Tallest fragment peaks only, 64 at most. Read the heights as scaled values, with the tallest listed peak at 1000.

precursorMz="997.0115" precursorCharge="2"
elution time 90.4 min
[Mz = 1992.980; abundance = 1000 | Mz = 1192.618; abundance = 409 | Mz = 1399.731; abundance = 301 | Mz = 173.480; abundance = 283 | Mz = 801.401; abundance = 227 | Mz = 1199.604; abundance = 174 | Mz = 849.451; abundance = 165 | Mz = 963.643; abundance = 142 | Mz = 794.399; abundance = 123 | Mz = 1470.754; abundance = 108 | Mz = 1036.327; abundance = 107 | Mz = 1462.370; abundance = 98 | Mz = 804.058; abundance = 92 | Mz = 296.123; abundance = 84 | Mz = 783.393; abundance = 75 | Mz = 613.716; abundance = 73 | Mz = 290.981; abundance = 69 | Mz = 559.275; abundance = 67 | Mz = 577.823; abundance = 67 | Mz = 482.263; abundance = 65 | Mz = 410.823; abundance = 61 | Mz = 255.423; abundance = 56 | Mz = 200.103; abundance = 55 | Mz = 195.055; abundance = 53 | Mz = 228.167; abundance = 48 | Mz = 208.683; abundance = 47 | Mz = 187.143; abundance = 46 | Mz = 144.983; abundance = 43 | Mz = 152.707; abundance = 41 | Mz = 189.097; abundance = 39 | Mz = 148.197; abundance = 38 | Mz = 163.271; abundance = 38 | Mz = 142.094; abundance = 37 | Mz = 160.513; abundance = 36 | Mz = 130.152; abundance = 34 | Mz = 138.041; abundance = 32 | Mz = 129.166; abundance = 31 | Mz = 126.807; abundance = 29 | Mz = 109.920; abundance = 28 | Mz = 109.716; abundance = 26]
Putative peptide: TLADASELPTTVTVAQVNY (0.90)
Modifications: none
Precursor mass error: +1.7 ppm
Bonds covered: 6 of 18
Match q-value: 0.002
Protein: Nuclear respiratory factor 1 (NRF1, Q16656)
Protein's organism: Homo sapiens
Observed mass: 1992.008 Da
Fragment ions: 187.143 [a2], 296.123 [y2], 559.275 [b6], 783.393 [b8-H2O], 794.399 [y7], 801.401 [b8], 1192.618 [y11], 1199.604 [b12], 1399.731 [b14], 1470.754 [b15]

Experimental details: Source species: Homo sapiens. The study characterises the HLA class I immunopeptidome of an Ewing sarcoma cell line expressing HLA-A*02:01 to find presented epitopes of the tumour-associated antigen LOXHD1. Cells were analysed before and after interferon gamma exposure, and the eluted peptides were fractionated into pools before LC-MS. Conditions of this sample: run type: fraction series; strain: SK-N-MC expressing HLA-A*02:01; material: cells; health: Ewing sarcoma; treatment: untreated; extract: HLA class I peptides (bb7.2 immunoprecipitation); fraction: 3. Digestion protocol: none (no protease). Mass spectrometer used: Orbitrap Fusion.